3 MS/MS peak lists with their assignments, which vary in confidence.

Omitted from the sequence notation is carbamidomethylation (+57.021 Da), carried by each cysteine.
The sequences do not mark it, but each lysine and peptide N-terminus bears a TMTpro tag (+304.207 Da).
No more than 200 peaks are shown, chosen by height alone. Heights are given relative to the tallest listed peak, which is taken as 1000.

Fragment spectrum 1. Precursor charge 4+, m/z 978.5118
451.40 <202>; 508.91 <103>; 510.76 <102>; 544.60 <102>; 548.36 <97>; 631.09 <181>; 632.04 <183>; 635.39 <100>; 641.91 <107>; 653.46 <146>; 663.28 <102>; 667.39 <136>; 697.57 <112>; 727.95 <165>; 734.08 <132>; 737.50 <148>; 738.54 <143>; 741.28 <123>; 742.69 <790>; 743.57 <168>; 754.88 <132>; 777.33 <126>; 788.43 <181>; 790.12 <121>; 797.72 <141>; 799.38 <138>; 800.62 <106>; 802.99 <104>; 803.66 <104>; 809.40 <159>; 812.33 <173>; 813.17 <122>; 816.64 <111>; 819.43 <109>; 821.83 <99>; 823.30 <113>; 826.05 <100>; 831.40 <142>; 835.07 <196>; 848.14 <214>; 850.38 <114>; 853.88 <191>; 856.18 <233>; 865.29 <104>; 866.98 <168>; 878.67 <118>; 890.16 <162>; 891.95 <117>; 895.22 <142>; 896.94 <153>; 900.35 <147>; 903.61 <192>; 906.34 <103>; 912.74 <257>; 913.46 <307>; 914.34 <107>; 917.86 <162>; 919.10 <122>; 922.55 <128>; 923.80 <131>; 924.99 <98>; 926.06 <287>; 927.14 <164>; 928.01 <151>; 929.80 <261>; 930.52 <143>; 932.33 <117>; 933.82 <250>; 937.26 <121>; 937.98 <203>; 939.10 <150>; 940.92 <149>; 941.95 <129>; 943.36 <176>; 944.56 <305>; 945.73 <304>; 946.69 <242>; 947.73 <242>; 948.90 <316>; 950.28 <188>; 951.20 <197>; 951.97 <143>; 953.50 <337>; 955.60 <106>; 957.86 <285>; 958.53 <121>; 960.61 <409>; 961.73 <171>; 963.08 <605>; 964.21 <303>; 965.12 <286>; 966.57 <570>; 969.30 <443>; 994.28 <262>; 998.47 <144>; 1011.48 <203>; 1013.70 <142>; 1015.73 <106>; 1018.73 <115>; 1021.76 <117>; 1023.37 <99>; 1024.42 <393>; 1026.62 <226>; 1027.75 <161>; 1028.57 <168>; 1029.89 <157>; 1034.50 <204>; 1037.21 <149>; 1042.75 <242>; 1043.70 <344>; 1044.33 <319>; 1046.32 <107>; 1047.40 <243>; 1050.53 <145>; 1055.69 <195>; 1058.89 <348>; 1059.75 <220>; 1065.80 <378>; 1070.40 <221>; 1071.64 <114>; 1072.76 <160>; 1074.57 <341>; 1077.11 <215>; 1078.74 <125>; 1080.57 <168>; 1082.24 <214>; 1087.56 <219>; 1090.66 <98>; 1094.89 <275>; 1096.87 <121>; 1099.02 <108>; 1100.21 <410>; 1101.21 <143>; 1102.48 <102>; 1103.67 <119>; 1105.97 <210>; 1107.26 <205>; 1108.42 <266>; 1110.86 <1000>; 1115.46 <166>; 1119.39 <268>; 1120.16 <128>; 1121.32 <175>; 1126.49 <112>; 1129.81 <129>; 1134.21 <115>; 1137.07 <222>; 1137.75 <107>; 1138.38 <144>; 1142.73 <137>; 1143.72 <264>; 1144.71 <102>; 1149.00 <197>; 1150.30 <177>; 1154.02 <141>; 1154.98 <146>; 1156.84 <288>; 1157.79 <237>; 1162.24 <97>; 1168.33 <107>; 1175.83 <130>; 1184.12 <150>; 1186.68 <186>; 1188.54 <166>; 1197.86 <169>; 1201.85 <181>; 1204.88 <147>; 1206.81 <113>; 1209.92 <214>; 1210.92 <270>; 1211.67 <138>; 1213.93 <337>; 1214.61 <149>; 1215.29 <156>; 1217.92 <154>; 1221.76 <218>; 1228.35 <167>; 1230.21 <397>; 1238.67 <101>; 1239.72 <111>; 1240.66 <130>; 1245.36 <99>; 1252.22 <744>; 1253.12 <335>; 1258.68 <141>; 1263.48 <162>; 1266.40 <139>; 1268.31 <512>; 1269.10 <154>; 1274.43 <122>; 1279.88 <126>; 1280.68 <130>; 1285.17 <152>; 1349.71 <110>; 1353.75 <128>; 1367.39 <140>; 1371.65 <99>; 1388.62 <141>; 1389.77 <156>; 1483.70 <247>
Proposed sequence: KPPMMSIDDAYEVLNLPQGQGPHDESK selected as M+2 - 80%; KPPMMSIDDAYEVLN[Deamidated]LPQGQGPHDESK selected as M+1 - 15%
The extra dalton could be deamidation or an isotope peak.
Annotated peaks (best match):
* 1100.21 = b(14)(2+)
* 1043.70 = b(13)(2+)
* 1213.93 = b(16)(2+)
* 1143.72 = y(18)(2+)
* 1483.70 = y(11)
* 856.18 = y(13)(2+)
* 451.40 = y(1)
* 737.50 = b(1)
* 1258.68 = y(9) or y(20)(2+)
* 667.39 = y(3)
* 1280.68 = b(6)

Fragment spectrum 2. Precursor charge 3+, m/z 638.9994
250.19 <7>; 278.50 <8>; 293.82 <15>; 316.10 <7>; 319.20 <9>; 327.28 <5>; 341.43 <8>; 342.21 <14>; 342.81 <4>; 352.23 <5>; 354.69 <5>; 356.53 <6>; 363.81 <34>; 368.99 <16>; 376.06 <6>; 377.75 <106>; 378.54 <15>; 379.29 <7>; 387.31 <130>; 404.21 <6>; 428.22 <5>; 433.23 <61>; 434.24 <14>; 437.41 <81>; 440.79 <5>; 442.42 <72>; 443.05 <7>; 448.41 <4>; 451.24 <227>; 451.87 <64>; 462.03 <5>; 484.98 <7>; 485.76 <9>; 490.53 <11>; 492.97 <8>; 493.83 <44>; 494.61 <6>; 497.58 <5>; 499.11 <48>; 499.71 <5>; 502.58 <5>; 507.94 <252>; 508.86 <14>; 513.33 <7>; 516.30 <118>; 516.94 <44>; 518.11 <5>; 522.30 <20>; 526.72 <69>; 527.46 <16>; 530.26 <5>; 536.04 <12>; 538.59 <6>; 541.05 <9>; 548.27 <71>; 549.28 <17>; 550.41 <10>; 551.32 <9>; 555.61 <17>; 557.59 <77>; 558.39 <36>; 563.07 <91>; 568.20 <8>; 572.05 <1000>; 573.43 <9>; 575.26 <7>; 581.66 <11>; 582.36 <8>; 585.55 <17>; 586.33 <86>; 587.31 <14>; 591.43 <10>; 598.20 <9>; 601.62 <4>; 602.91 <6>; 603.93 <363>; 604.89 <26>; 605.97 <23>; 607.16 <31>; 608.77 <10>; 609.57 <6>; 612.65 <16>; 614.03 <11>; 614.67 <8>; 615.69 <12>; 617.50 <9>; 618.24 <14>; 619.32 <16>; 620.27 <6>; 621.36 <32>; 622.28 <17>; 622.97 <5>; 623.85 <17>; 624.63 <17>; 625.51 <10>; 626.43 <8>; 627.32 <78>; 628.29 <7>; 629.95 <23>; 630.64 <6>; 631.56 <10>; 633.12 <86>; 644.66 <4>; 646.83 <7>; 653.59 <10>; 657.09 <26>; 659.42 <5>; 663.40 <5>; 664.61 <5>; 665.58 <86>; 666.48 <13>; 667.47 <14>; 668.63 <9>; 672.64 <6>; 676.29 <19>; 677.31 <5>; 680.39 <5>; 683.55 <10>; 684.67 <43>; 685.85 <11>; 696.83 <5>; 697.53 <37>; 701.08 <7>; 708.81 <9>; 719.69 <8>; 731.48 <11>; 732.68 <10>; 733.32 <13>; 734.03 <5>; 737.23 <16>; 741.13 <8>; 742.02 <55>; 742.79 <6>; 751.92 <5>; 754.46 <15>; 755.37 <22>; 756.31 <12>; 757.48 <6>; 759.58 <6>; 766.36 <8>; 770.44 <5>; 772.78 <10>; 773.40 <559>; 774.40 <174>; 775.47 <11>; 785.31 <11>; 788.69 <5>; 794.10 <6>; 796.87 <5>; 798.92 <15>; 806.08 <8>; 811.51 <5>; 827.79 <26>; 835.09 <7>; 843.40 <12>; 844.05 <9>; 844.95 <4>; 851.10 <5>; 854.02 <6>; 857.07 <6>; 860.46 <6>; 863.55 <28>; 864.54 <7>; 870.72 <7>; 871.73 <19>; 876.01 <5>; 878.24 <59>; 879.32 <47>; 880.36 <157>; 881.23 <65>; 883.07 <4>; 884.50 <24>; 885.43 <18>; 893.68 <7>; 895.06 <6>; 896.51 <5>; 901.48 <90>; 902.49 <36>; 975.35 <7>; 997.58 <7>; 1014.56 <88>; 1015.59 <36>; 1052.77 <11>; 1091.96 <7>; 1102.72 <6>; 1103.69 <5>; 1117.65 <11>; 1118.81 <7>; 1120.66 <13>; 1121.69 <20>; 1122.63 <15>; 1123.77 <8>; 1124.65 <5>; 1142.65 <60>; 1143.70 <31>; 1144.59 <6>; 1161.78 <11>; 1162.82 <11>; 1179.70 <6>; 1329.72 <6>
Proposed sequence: GHSPAFLQPQN[Deamidated]GNSR - 95%
Chemical formula: C76[13C]7H128N24[15N]2O26; Monoisotopic mass: 1913.9669 Da; Stretches of unproven order: G1-S3, P4-A5, F6-Q8, P9-Q10, G12-R15
Annotated peaks:
* 572.05 = b(8)(2+)
* 773.40 = y(7)
* 507.94 = y(9)(2+) or b(7)(2+)
* 451.24 = y(8)(2+) or b(6)(2+)
* 774.40 = y(7) M+1
* 387.31 = y(7)(2+)
* 377.75 = b(5)(2+)
* 563.07 = b(8)-18(2+)
* 901.48 = b(6) or y(8)
* 1014.56 = y(9) or b(7)
* 586.33 = b(3)
* 633.12 = precursor-18(3+)
* 665.58 = y(12)(2+)
* 548.27 = y(5)
* 433.23 = y(4)
* 1142.65 = b(8)
* 742.02 = b(11)(2+)
* 684.67 = b(10)(2+)
* 1143.70 = b(8) M+1
* 755.37 = y(7)-18
* 549.28 = y(5) M+1
* 434.24 = y(4) M+1
* 587.31 = b(3) M+1
* 756.31 = y(7)-18 M+1

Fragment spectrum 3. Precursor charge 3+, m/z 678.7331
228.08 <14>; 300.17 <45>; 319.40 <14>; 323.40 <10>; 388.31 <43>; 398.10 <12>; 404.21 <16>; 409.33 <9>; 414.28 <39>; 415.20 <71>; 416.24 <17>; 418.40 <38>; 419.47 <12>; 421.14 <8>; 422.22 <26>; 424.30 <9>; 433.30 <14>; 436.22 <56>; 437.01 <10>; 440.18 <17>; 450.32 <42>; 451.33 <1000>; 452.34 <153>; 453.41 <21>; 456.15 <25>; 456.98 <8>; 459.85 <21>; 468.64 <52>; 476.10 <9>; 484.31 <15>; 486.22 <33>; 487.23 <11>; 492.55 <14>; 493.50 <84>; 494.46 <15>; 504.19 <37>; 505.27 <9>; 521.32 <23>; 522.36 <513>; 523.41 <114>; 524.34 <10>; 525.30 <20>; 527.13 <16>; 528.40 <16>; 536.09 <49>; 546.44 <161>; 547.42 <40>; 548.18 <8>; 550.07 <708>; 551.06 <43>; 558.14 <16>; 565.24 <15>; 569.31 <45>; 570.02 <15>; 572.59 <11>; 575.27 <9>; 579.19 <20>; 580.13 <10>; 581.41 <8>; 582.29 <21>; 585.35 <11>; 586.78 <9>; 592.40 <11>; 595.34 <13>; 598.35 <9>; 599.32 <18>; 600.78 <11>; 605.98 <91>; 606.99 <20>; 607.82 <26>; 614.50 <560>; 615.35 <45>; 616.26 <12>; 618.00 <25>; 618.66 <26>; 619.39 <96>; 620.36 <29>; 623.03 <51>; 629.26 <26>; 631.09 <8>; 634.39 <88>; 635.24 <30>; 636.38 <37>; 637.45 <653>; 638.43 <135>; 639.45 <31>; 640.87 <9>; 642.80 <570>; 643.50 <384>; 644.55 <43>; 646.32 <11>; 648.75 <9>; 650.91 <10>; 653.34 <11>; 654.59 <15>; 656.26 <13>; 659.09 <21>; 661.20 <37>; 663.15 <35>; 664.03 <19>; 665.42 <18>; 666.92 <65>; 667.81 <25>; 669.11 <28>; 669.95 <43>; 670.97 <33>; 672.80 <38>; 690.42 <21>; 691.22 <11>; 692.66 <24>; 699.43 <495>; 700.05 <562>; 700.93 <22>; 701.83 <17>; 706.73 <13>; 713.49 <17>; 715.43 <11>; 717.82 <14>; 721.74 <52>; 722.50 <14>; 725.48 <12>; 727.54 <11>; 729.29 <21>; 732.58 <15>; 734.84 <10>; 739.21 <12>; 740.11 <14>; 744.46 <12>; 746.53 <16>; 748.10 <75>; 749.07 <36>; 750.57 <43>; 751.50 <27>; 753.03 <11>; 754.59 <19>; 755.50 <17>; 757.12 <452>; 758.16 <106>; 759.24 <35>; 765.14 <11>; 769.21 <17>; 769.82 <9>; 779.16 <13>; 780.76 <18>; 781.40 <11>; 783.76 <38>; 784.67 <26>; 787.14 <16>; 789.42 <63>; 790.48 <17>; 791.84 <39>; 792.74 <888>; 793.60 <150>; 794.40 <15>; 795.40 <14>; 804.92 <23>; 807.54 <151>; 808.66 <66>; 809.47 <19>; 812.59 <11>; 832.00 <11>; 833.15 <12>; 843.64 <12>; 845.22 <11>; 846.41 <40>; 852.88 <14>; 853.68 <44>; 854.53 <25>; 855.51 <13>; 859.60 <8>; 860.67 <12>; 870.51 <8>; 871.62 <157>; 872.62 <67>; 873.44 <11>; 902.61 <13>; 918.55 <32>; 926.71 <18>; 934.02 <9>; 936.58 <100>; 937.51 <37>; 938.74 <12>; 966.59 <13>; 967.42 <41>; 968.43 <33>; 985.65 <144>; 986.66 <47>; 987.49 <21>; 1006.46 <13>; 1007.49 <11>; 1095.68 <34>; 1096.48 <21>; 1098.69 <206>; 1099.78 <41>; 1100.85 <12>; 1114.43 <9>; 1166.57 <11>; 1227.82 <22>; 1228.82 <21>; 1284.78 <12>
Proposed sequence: LGAPDINIEGLDAK - 99%
Chemical formula: C78[13C]14H154N18[15N]4O28; Monoisotopic mass: 2033.1654 Da; Stretches of unproven order: G2-A3, D5-I6
Annotated peaks:
* 451.33 = y(1)
* 792.74 = b(13)(2+)
* 550.07 = b(8)(2+)
* 637.45 = y(3)
* 642.80 = b(10)(2+)
* 614.50 = b(9)(2+)
* 522.36 = y(2)
* 699.43 = b(11)(2+)
* 757.12 = b(12)(2+)
* 643.50 = b(4)
* 1098.69 = b(8)
* 546.44 = b(3)
* 871.62 = b(6)
* 452.34 = y(1) M+1
* 807.54 = y(5)
* 985.65 = b(7)
* 638.43 = y(3) M+1
* 523.41 = y(2) M+1
* 936.58 = y(6)
* 619.39 = y(3)-18
* 493.50 = b(7)(2+)
* 872.62 = b(6) M+1
* 808.66 = y(5) M+1
* 986.66 = b(7) M+1
* 750.57 = y(4)
* 644.55 = b(4) M+1
* 1099.78 = b(8) M+1
* 547.42 = b(3) M+1
* 418.40 = b(1)
* 937.51 = y(6) M+1
* 918.55 = y(6)-18
* 751.50 = y(4) M+1
* 1227.82 = b(9)
* 419.47 = b(1) M+1

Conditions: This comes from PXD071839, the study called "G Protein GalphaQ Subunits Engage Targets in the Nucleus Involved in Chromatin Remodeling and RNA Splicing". Taxon: Homo sapiens. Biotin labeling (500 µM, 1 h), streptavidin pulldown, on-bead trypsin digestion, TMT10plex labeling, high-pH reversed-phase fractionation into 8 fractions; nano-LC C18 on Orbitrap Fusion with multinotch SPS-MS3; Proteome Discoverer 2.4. Experimental condition: strain: HEK293A; material: cells; extract: streptavidin pulldown of biotinylated proteins; multiplexed conditions: Galphaq(Q209L)-TurboID, Galphaq(wild type)-TurboID, TurboID-CaaX control. Proteins were subjected to digestion with trypsin. Data were collected with CID fragmentation on Orbitrap Fusion. The fragment scans are low resolution (about ±0.5 m/z).